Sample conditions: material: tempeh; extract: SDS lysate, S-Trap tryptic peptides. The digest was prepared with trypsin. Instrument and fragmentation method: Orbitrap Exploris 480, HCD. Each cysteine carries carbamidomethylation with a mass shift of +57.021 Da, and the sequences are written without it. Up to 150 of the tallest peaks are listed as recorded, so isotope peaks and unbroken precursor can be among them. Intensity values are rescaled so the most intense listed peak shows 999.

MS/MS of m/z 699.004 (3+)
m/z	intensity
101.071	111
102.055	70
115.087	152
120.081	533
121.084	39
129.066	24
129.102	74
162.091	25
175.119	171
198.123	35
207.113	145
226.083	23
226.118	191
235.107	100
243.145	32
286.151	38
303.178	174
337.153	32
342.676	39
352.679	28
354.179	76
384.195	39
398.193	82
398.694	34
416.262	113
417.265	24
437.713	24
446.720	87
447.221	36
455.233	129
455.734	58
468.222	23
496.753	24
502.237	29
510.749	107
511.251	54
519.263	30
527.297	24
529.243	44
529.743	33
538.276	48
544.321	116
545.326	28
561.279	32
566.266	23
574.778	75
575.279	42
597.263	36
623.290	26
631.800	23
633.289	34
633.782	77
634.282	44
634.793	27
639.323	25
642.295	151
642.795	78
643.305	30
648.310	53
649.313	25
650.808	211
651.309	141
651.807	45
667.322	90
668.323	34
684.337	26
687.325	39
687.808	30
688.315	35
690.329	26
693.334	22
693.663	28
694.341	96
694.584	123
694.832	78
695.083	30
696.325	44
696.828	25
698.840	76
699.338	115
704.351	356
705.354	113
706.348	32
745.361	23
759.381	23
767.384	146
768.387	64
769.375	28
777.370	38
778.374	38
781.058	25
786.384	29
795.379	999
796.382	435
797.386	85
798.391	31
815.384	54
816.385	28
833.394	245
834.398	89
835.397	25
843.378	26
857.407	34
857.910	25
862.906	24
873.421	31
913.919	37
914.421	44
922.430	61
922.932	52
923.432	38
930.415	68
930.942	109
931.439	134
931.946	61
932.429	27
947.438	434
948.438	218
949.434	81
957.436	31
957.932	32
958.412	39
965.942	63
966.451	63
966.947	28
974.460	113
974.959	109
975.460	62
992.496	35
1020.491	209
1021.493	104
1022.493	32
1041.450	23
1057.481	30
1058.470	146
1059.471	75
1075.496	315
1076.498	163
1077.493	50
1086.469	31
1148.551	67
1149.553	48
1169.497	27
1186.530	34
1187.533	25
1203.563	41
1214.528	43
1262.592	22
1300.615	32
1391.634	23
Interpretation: FSFREQPQQNECQIQR - 99%
Modifications: only the fixed ones
Molecular formula: C88H135N29O29S
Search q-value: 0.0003
Precursor neutral mass: 2093.990 Da
Cleavage: one end was not made by the enzyme
Order taken from the database: none
Peak annotations: 175.119 is y1+; 303.178 is y2+; 416.262 is y3+; 544.321 is y4+; 704.351 is y5+; 352.679 is y5++; 833.394 is y6+; 947.438 is y7+; 1075.496 is y8+; 1203.563 is y9+; 1300.615 is y10+; 650.808 is y10++; 857.407 is y13++; 930.942 is y14++; 974.460 is y15++; 235.107 is b2+; 538.276 is b4+; 667.322 is b5+; 795.379 is b6+; 398.193 is b6++; 446.720 is b7++; 1020.491 is b8+; 510.749 is b8++; 1148.551 is b9+; 574.778 is b9++; 1262.592 is b10+; 631.800 is b10++; 1391.634 is b11+; 696.325 is b11++; 286.151 is y2-NH3+; 527.297 is y4-NH3+; 687.325 is y5-NH3+; 815.384 is y6-H2O+; 930.415 is y7-NH3+; 1057.481 is y8-H2O+; 1058.470 is y8-NH3+; 529.243 is y8-H2O++; 1186.530 is y9-NH3+; 642.295 is y10-NH3++; 922.430 is y14-NH3++; 965.942 is y15-NH3++; 777.370 is b6-H2O+; 437.713 is b7-H2O++; 502.237 is b8-NH3++; 566.266 is b9-NH3++; 623.290 is b10-NH3++; 687.808 is b11-NH3++; 207.113 is a2+; 354.179 is a3+; 639.323 is a5+; 767.384 is a6+; 992.496 is a8+; 198.123 is internal QP-CO; 226.118 is internal QP; 468.222 is internal PQQN; 561.279 is internal FREQ; 597.263 is internal PQQNE; 101.071 is Q immonium; 102.055 is E immonium; 120.081 is F immonium; 121.084 is F immonium isotope; 398.694 is b6++ isotope; 417.265 is y3+ isotope; 447.221 is b7++ isotope; 511.251 is b8++ isotope; 529.743 is y8-H2O++ isotope; 545.326 is y4+ isotope; 575.279 is b9++ isotope; 642.795 is y10-NH3++ isotope; 651.309 is y10++ isotope; 651.807 is y10++ 2nd isotope; 668.323 is b5+ isotope; 688.315 is b11-NH3++ isotope; 696.828 is b11++ isotope; 705.354 is y5+ isotope; 768.387 is a6+ isotope; 778.374 is b6-H2O+ isotope; 796.382 is b6+ isotope; 797.386 is b6+ 2nd isotope; 798.391 is b6+ 3rd isotope; 816.385 is y6-H2O+ isotope; 834.398 is y6+ isotope; 835.397 is y6+ 2nd isotope; 857.910 is y13++ isotope; 922.932 is y14-NH3++ isotope; 923.432 is y14-NH3++ 2nd isotope; 931.439 is y14++ isotope; 931.946 is y14++ 2nd isotope; 948.438 is y7+ isotope; 949.434 is y7+ 2nd isotope; 966.451 is y15-NH3++ isotope; 966.947 is y15-NH3++ 2nd isotope; 974.959 is y15++ isotope; 975.460 is y15++ 2nd isotope; 1021.493 is b8+ isotope; 1022.493 is b8+ 2nd isotope; 1059.471 is y8-NH3+ isotope; 1076.498 is y8+ isotope; 1077.493 is y8+ 2nd isotope; 1149.553 is b9+ isotope; 1187.533 is y9-NH3+ isotope